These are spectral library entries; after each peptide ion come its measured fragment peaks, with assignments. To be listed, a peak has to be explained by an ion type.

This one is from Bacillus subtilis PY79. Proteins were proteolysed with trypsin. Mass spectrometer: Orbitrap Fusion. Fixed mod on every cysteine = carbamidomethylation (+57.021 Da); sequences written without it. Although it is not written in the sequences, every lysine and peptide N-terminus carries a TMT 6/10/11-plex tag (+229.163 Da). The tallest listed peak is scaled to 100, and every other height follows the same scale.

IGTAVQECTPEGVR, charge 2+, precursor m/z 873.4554
m/z = 175.119; intensity = 26; id = y1 / m/z = 199.108; intensity = 5; id = internal-TP / m/z = 227.103; intensity = 7; id = internal-PE / m/z = 230.170; intensity = 100; id = intact tag / m/z = 258.109; intensity = 4; id = internal-QE
m/z = 284.125; intensity = 13; id = internal-PEG / m/z = 314.183; intensity = 5; id = y3-NH3 / m/z = 315.260; intensity = 30; id = a1 / m/z = 331.209; intensity = 32; id = y3 / m/z = 343.255; intensity = 23; id = b1
m/z = 383.193; intensity = 9; id = internal-PEGV / m/z = 400.277; intensity = 14; id = b2 / m/z = 473.329; intensity = 11; id = a3 / m/z = 501.324; intensity = 24; id = b3 / m/z = 540.279; intensity = 17; id = y5-NH3
m/z = 544.366; intensity = 8; id = a4 / m/z = 554.352; intensity = 4; id = b4-H2O / m/z = 557.305; intensity = 20; id = y5 / m/z = 572.362; intensity = 40; id = b4 / m/z = 643.435; intensity = 8; id = a5
m/z = 658.353; intensity = 7; id = y6 / m/z = 671.430; intensity = 32; id = b5 / m/z = 799.489; intensity = 21; id = b6 / m/z = 818.384; intensity = 18; id = y7 / m/z = 900.535; intensity = 5; id = a7
m/z = 928.531; intensity = 22; id = b7 / m/z = 947.426; intensity = 7; id = y8 / m/z = 1058.463; intensity = 5; id = y9-NH3 / m/z = 1060.568; intensity = 7; id = a8 / m/z = 1075.483; intensity = 16; id = y9
m/z = 1088.560; intensity = 14; id = b8 / m/z = 1161.613; intensity = 6; id = a9 / m/z = 1174.551; intensity = 14; id = y10 / m/z = 1189.607; intensity = 9; id = b9 / m/z = 1245.587; intensity = 15; id = y11
m/z = 1346.635; intensity = 6; id = y12 / m/z = 1403.657; intensity = 45; id = y13
Confidence in the match: 99%

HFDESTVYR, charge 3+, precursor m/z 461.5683
m/z = 102.055; intensity = 3; id = E immonium / m/z = 110.071; intensity = 4; id = H immonium / m/z = 120.081; intensity = 47; id = F immonium / m/z = 136.076; intensity = 9; id = Y immonium / m/z = 158.092; intensity = 4; id = y1-NH3
m/z = 171.076; intensity = 2; id = internal-ST-H2O / m/z = 173.128; intensity = 3; id = internal-TV-CO / m/z = 175.119; intensity = 16; id = y1 / m/z = 189.087; intensity = 1; id = internal-ST / m/z = 199.071; intensity = 1; id = internal-ES-H2O
m/z = 201.123; intensity = 1; id = internal-TV / m/z = 217.082; intensity = 2; id = internal-ES / m/z = 230.170; intensity = 100; id = intact tag / m/z = 235.108; intensity = 2; id = internal-FD-CO / m/z = 235.144; intensity = 3; id = internal-VY-CO
m/z = 245.077; intensity = 3; id = internal-DE / m/z = 263.103; intensity = 4; id = internal-FD / m/z = 263.139; intensity = 2; id = internal-VY / m/z = 321.156; intensity = 16; id = y2-NH3 / m/z = 338.182; intensity = 16; id = y2
m/z = 339.234; intensity = 35; id = a1 / m/z = 367.229; intensity = 77; id = b1 / m/z = 420.225; intensity = 2; id = y3-NH3 / m/z = 437.251; intensity = 16; id = y3 / m/z = 486.303; intensity = 7; id = a2
m/z = 514.298; intensity = 10; id = b2 / m/z = 538.299; intensity = 18; id = y4 / m/z = 607.321; intensity = 2; id = y5-H2O / m/z = 625.331; intensity = 24; id = y5 / m/z = 629.326; intensity = 71; id = b3
m/z = 730.373; intensity = 5; id = a4 / m/z = 736.364; intensity = 10; id = y6-H2O / m/z = 740.358; intensity = 3; id = b4-H2O / m/z = 754.375; intensity = 12; id = y6 / m/z = 758.368; intensity = 10; id = b4
m/z = 827.390; intensity = 5; id = b5-H2O / m/z = 845.401; intensity = 3; id = b5 / m/z = 851.391; intensity = 2; id = y7-H2O / m/z = 869.402; intensity = 9; id = y7 / m/z = 928.438; intensity = 1; id = b6-H2O
Confidence in the match: 99%